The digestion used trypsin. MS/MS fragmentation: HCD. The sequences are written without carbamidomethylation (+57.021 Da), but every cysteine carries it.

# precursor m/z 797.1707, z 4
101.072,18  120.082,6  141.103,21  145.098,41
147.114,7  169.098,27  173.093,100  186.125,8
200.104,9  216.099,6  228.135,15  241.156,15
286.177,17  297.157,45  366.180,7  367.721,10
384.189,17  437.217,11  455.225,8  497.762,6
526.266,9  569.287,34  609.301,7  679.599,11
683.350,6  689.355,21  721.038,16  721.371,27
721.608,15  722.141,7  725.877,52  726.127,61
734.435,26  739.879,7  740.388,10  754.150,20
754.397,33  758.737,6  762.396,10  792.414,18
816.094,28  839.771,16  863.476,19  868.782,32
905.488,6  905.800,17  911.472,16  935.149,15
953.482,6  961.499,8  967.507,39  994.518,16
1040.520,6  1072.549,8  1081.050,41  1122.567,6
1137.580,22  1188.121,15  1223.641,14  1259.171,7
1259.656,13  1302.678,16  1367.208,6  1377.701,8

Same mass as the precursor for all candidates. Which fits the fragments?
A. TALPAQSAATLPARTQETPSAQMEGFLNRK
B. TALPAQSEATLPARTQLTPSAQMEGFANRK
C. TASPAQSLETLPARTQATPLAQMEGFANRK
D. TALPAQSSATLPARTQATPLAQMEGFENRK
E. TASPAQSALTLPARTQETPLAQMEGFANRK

Answer A: TALPAQSAATLPARTQETPSAQMEGFLNRK.

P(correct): 0.99
Explained peaks: 147.114 -> y1 | 734.435 -> y6 | 367.721 -> y6^2 | 863.476 -> y7 | 994.518 -> y8 | 497.762 -> y8^2 | 1122.567 -> y9 | 1377.701 -> y12 | 689.355 -> y12^2 | 739.879 -> y13^2 | 1081.050 -> y19^2 | 721.038 -> y19^3 | 758.737 -> y20^3 | 1188.121 -> y21^2 | 792.414 -> y21^3 | 1223.641 -> y22^2 | 816.094 -> y22^3 | 839.771 -> y23^3 | 1302.678 -> y24^2 | 868.782 -> y24^3 | 911.472 -> y25^3 | 935.149 -> y26^3 | 967.507 -> y27^3 | 725.877 -> y27^4 | 754.150 -> y28^4 | 173.093 -> b2 | 286.177 -> b3 | 1072.549 -> y19-NH3^2 | 145.098 -> a2 | 141.103 -> internal PA-CO | 169.098 -> internal PA | 200.104 -> internal AQ | 216.099 -> internal QS | 228.135 -> internal LN | 297.157 -> internal PAQ | 384.189 -> internal PAQS | 455.225 -> internal PAQSA | 526.266 -> internal PAQSAA | 683.350 -> internal PARTQE | 101.072 -> imm Q | 120.082 -> imm F | 721.371 -> y19^3 iso1 | 726.127 -> y27^4 iso1 | 754.397 -> y28^4 iso1